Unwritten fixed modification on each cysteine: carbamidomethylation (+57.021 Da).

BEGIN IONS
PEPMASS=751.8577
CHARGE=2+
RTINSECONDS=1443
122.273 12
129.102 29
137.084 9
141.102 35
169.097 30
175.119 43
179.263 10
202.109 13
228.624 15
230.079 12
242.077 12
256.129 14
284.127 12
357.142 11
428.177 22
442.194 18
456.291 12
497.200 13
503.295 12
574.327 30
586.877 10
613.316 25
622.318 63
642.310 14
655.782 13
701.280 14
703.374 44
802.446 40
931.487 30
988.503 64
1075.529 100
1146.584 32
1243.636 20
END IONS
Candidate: GSDPASGEVEASQLR (0.99)
Molecular formula: C60H99N19O26
Monoisotopic mass: 1501.7009 Da
Error: -0.0 ppm
Matched intensity: 82%
Backbone bonds with an ion: 10 of 14
Source protein: Transmembrane protein 40 (TMEM40, Q8WWA1)
Residues: 136-150
Taxon: Homo sapiens
Annotation: 175.119: y_1, 503.295: y_4, 574.327: y_5, 703.374: y_6, 802.446: y_7, 931.487: y_8, 988.503: y_9, 1075.529: y_10, 1146.584: y_11, 1243.636: y_12, 622.318: y_12(2+), 357.142: b_4, 428.177: b_5, 701.280: b_8, 613.316: y_12-H2O(2+), 242.077: b_3-H2O, 497.200: b_6-H2O, 141.102: int. PA-CO, 169.097: int. PA, 256.129: int. PAS, 284.127: int. DPA, 442.194: int. PASGE

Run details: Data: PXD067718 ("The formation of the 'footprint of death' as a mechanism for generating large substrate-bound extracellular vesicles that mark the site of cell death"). Species: Homo sapiens. Experimental condition: strain: A431; treatment: BH3-mimetic cocktail (ABT-737 plus S63845); dose: 2.5 µM ABT-737, 0.5 µM S63845. The digestion used trypsin. Acquisition details: instrument Orbitrap Eclipse, fragmentation HCD.